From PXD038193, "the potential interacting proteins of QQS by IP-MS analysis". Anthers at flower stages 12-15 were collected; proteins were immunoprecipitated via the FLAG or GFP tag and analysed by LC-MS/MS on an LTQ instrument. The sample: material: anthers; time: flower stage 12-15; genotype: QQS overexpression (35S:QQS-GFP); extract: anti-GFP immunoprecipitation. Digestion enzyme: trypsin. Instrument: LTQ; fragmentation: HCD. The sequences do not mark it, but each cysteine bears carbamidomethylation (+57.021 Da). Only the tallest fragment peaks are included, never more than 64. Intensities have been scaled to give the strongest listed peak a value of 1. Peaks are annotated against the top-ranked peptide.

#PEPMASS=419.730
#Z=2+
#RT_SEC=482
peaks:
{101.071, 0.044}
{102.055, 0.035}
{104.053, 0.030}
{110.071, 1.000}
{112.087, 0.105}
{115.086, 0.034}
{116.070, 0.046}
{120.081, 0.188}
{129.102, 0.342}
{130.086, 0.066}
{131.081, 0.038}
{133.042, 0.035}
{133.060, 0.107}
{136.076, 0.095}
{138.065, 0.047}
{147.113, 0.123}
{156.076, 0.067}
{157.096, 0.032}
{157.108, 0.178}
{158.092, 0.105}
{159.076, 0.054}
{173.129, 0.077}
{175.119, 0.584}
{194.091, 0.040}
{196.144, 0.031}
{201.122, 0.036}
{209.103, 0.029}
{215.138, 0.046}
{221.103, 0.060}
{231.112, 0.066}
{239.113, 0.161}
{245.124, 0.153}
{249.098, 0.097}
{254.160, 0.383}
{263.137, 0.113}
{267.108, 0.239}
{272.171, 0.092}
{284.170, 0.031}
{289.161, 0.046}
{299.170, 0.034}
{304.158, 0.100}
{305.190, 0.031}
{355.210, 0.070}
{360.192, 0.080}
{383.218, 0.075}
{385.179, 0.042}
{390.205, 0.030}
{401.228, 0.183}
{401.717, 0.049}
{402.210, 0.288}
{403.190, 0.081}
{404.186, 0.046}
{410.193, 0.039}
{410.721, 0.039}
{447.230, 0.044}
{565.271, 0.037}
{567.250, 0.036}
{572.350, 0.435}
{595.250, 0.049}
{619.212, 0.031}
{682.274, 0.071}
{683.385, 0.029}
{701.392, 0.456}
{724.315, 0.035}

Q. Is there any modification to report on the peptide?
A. No modifications to list.

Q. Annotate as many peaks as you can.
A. 101.071 immonium Q, 102.055 immonium E, 110.071 immonium H, 112.087 immonium R-NH3, 157.108 y1-H2O, 158.092 y1-NH3, 175.119 y1, 239.113 a2, 249.098 b2-H2O, 267.108 b2, 299.170 int. GIQ, 410.721 precursor-H2O++, 565.271 b5, 572.350 y5, 683.385 y6-H2O, 701.392 y6

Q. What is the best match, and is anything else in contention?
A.
#1 HEGIQVR (confidence 0.98)

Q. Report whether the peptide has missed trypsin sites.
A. Missed sites: 0.

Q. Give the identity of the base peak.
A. For m/z 110.071, the assignment is immonium H: the immonium ion of histidine.

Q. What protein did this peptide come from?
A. Nuclear transport factor 2 (NTF2, Q9FME2), residues 321 to 327; the same sequence is also encoded elsewhere (other genes: 2).

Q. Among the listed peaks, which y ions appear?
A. y1, y5 and y6.